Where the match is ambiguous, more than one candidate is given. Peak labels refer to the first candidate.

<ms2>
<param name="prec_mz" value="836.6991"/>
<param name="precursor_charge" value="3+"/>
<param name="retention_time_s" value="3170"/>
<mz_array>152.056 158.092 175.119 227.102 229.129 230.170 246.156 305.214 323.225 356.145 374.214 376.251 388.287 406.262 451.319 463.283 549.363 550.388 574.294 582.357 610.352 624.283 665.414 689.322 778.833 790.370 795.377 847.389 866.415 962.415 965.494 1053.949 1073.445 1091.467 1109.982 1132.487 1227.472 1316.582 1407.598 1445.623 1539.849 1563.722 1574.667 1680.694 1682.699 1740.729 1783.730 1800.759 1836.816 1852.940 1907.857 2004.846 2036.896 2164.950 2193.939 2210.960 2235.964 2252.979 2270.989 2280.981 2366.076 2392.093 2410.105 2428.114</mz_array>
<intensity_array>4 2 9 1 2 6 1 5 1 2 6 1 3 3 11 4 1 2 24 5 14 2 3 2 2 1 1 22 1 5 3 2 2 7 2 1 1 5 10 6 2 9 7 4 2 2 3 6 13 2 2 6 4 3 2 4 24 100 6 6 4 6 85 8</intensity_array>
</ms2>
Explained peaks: 175.119 (y1), 246.156 (y2), 374.214 (y3), 574.294 (y5), 689.322 (y6), 790.370 (y7), 847.389 (y8), 962.415 (y9), 1091.467 (y10), 624.283 (y11++), 406.262 (b1), 463.283 (b2), 610.352 (b3), 965.494 (b6), 158.092 (y1-NH3), 229.129 (y2-NH3), 1073.445 (y10-H2O), 1316.582 (y12-H3PO4), 1445.623 (y13-H3PO4), 1574.667 (y14-H3PO4), 1800.759 (y16-H3PO4), 2004.846 (y18-H3PO4), 1563.722 (b11-H3PO4), 1836.816 (b14-H3PO4), 1907.857 (b15-H3PO4), 2036.896 (b16-H3PO4), 2164.950 (b17-H3PO4), 582.357 (a3), 227.102 (internal PE), 356.145 (internal PEE), 305.214 (tag ion)
Top hit: [TMTpro]-TGFPEEES[Phospho]REDGTDAEQAR (prob. 99%)
Matched intensity: 37%; Bonds covered: 14 of 18; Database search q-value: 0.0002; Organism: Mus musculus

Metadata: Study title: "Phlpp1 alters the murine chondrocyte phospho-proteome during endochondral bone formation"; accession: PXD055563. The biological source of the sample is Mus musculus. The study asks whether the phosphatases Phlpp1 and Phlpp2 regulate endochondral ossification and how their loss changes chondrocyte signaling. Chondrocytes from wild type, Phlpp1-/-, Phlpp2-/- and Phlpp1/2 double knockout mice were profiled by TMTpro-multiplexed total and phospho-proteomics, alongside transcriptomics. Experimental condition: material: chondrocytes; extract: phosphopeptide enriched (Fe-NTA); fraction: 03. The protein sample was treated with trypsin for digestion. Data acquired on Orbitrap Fusion Lumos.